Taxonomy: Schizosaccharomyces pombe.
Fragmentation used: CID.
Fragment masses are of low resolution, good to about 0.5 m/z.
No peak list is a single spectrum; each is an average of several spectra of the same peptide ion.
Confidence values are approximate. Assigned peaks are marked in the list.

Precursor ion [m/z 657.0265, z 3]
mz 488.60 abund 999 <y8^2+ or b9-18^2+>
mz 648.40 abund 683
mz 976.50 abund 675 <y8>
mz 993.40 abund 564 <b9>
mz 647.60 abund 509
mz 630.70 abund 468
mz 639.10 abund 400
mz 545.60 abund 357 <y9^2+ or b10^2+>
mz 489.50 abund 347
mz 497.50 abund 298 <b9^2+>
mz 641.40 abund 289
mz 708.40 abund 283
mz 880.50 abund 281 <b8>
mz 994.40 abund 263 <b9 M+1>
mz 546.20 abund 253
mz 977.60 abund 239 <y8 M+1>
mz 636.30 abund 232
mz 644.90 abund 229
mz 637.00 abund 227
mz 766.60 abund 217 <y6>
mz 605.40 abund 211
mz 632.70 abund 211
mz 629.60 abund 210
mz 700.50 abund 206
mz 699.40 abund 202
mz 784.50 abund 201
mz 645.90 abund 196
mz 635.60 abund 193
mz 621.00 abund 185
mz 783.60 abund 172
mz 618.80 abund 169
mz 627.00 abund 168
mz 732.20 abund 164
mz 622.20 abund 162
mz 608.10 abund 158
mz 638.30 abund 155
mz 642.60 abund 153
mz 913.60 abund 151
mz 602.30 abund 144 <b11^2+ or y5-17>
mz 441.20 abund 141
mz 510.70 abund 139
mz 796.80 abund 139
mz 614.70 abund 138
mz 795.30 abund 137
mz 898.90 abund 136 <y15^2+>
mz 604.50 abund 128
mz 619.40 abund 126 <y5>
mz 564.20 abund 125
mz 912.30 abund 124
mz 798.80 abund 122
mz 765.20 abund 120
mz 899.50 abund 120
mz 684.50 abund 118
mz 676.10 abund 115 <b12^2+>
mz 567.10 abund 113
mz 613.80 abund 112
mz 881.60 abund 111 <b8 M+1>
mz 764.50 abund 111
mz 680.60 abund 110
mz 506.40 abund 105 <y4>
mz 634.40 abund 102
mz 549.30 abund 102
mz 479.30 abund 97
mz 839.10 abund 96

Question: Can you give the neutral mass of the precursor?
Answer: In daltons, 1968.058, from (m/z − 1.00728) × 3.

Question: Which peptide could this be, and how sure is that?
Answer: TAPHLC(cam)TVLPIM(ox)IPVYK
Posterior probability: 99%

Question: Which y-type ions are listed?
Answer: y4, y5, y6, y8 and y15.

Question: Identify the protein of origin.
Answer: Glycerol-3-phosphate dehydrogenase, mitochondrial (gut2, O14400), residues 148 to 164.

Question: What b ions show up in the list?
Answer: b8, b9 and b12.